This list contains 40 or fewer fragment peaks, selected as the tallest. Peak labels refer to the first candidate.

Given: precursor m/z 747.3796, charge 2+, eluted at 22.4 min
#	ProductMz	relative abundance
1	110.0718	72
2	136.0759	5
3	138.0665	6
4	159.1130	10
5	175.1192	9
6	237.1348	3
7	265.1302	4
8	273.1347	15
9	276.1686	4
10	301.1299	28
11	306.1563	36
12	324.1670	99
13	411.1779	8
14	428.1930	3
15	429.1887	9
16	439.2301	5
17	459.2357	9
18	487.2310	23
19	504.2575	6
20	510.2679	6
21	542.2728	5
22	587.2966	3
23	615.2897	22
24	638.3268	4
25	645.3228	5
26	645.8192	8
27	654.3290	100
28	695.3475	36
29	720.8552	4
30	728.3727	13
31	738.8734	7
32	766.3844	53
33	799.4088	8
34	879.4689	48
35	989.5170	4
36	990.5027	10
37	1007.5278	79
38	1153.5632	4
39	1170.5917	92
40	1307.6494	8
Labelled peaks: Imm-H = 110.0718, Imm-Y = 136.0759, a2 = 159.1130, y1 = 175.1192, int(VH) = 237.1348, int(HY-CO) = 273.1347, y2 = 276.1686, int(HY) = 301.1299, b3-H2O = 306.1563, b3 = 324.1670, int(HYQ) = 429.1887, y3 = 439.2301, a4 = 459.2357, b4 = 487.2310, y4 = 510.2679, int(HYQL) = 542.2728, a5 = 587.2966, b5 = 615.2897, y5 = 638.3268, y11-H2O 2+ = 645.3228, y11-NH3 2+ = 645.8192, y11 2+ = 654.3290, y6 = 695.3475, b6 = 728.3727, y7 = 766.3844, b7 = 799.4088, y8 = 879.4689, y9-H2O = 989.5170, y9-NH3 = 990.5027, y9 = 1007.5278, y10-NH3 = 1153.5632, y10 = 1170.5917, y11 = 1307.6494
Hits:
- SVHYQLAGQAYTR, probability 0.99
Mods: none | Calculated monoisotopic mass: 1492.7423 Da | Precursor mass error: +1.6 ppm | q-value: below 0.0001 | Measured neutral mass: 1492.745 Da

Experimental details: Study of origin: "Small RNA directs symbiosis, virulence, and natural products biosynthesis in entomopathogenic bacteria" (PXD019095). Species: Photorhabdus laumondii. Proteins were proteolysed with trypsin. Instrument of acquisition: Q Exactive.